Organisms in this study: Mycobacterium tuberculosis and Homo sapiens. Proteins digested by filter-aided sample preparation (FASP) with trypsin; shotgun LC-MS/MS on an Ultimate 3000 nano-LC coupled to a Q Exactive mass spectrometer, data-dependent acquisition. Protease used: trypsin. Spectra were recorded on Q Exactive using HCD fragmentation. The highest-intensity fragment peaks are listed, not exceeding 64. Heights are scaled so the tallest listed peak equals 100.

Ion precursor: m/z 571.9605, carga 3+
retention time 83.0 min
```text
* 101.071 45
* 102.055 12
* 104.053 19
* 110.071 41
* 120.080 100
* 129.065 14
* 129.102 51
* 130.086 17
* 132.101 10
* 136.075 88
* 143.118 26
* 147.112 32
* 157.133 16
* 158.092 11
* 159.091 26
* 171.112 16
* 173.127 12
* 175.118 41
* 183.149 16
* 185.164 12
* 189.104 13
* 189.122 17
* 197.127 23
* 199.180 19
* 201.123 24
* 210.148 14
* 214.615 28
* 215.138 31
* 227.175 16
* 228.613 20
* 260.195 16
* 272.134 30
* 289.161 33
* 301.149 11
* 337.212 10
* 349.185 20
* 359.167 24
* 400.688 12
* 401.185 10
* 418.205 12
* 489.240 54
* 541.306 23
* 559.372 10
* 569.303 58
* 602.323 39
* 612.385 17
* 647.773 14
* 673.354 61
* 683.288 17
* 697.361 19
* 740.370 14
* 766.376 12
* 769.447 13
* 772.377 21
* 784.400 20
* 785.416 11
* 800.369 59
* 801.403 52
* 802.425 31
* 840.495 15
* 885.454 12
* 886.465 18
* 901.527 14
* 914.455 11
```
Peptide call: RDSPIQCIQAIAENR
Estimated confidence: secure
Monoisotopic mass: 1712.8628 Da | Mass error: -1.8 ppm | Bonds covered: 11 of 14 | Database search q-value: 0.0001 | Protein match: Lactotransferrin (LTF, P02788) | Residues: 58-72 | Measured neutral mass: 1712.860 Da | Order taken from the database: R1-D2, I8-A10
Annotated peaks:
```text
* 101.071 45 [Q immonium]
* 102.055 12 [E immonium]
* 104.053 19 [none]
* 110.071 41 [none]
* 120.080 100 [none]
* 129.065 14 [none]
* 129.102 51 [none]
* 130.086 17 [none]
* 132.101 10 [none]
* 136.075 88 [none]
* 143.118 26 [none]
* 147.112 32 [none]
* 157.133 16 [none]
* 158.092 11 [y1-NH3]
* 159.091 26 [none]
* 171.112 16 [none]
* 173.127 12 [none]
* 175.118 41 [y1]
* 183.149 16 [none]
* 185.164 12 [none]
* 189.104 13 [none]
* 189.122 17 [none]
* 197.127 23 [none]
* 199.180 19 [none]
* 201.123 24 [none]
* 210.148 14 [none]
* 214.615 28 [none]
* 215.138 31 [none]
* 227.175 16 [none]
* 228.613 20 [b4++]
* 260.195 16 [none]
* 272.134 30 [b2]
* 289.161 33 [y2]
* 301.149 11 [none]
* 337.212 10 [none]
* 349.185 20 [b6++]
* 359.167 24 [b3]
* 400.688 12 [b7++]
* 401.185 10 [none]
* 418.205 12 [y3]
* 489.240 54 [y4]
* 541.306 23 [a5]
* 559.372 10 [none]
* 569.303 58 [b5]
* 602.323 39 [y5]
* 612.385 17 [none]
* 647.773 14 [none]
* 673.354 61 [none]
* 683.288 17 [none]
* 697.361 19 [b6]
* 740.370 14 [none]
* 766.376 12 [none]
* 769.447 13 [none]
* 772.377 21 [a7]
* 784.400 20 [y7-NH3]
* 785.416 11 [none]
* 800.369 59 [b7]
* 801.403 52 [none]
* 802.425 31 [none]
* 840.495 15 [none]
* 885.454 12 [none]
* 886.465 18 [none]
* 901.527 14 [none]
* 914.455 11 [none]
```